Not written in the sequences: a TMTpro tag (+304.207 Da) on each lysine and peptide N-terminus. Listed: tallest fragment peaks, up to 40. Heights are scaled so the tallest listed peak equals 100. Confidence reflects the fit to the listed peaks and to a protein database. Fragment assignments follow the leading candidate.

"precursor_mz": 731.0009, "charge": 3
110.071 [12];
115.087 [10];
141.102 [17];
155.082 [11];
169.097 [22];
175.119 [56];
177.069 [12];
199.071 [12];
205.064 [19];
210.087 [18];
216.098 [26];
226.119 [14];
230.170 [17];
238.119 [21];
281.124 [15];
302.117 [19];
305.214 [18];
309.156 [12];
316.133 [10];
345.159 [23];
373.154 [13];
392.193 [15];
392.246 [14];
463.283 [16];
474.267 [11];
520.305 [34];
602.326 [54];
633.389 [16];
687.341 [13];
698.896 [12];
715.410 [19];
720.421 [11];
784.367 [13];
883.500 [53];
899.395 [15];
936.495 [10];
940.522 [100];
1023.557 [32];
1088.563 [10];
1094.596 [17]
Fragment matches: {"175.12": "y1", "520.31": "b3", "633.39": "b4", "720.42": "b5", "936.50": "b7", "305.21": "tag ion"}
Ranked matches:
- AGSISSEEVDGSQGNM[Oxidation]M[Oxidation]R (prob. 0.90)
Modified residues: oxidation on M16 and oxidation on M17
Precursor error: -2.0 ppm
Explained intensity: 17%
Neutral mass: 2189.981 Da
Order taken from the database: A1-S3, S6-E7, E8-M17

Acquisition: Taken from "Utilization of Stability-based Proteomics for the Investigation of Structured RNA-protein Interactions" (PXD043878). Taxon: Homo sapiens. Recorded for this sample: strain: LNCaP; material: nuclear lysate. Enzymatic digestion was performed using trypsin. Spectra were recorded on Orbitrap Exploris 480 using HCD fragmentation.